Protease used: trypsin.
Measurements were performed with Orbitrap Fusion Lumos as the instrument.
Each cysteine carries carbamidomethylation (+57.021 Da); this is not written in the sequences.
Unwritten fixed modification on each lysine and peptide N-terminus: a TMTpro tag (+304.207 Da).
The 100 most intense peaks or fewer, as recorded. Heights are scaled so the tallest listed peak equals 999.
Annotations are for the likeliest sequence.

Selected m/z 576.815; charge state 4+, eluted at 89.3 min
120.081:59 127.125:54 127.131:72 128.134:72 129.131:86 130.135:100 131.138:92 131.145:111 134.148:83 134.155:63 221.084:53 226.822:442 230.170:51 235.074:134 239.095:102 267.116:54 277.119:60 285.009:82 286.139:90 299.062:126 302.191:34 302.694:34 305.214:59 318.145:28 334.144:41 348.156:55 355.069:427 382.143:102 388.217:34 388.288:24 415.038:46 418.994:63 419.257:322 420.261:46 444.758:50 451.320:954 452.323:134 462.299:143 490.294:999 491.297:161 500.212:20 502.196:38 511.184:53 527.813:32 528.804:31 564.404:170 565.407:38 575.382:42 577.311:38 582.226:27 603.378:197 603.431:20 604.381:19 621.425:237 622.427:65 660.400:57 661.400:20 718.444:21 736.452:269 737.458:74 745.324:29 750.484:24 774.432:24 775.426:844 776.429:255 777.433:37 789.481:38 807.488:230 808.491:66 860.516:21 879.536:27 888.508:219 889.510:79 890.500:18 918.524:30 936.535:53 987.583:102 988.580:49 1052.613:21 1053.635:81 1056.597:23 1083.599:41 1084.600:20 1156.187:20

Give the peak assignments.
* 451.32 = y1 +K
* 564.40 = y2 +L
* 621.43 = y3 +G
* 736.45 = y4 +N(+0.98)
* 807.49 = y5 +A
* 936.54 = y6 +E
* 1083.60 = y7 +F
* 419.26 = b1 +N
* 490.29 = b2 +A
* 603.38 = b3 +I
* 660.40 = b4 +G
* 775.43 = b5 +D
* 888.51 = b6 +I
* 987.58 = b7 +V
* 718.44 = y4-H2O
* 918.52 = y6-H2O
* 1056.60 = b8-H2O
* 462.30 = a2
* 860.52 = a6
* 235.07 = SM(+15.99) internal
* 277.12 = FE internal
* 286.14 = IGD internal
* 334.14 = VSM(+15.99) internal
* 348.16 = FEA internal
* 382.14 = SM(+15.99)F internal
* 511.18 = SM(+15.99)FE internal
* 120.08 = imm F
* 305.21 = whole tag
* 127.13 = reporter ion
* 127.13 = reporter ion
* 128.13 = reporter ion
* 129.13 = reporter ion
* 130.14 = reporter ion
* 131.14 = reporter ion
* 131.15 = reporter ion
* 134.15 = reporter ion
* 134.16 = reporter ion
* 420.26 = b1 M+1
* 452.32 = y1 M+1
* 491.30 = b2 M+1
* 565.41 = y2 M+1
* 604.38 = b3 M+1
* 622.43 = y3 M+1
* 661.40 = b4 M+1
* 737.46 = y4 M+1
* 776.43 = b5 M+1
* 777.43 = b5 M+2
* 808.49 = y5 M+1
* 889.51 = b6 M+1
* 988.58 = b7 M+1
* 1084.60 = y7 M+1

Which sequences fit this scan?
NAIGDIVSM(+15.99)FEAN(+0.98)GLK [very high]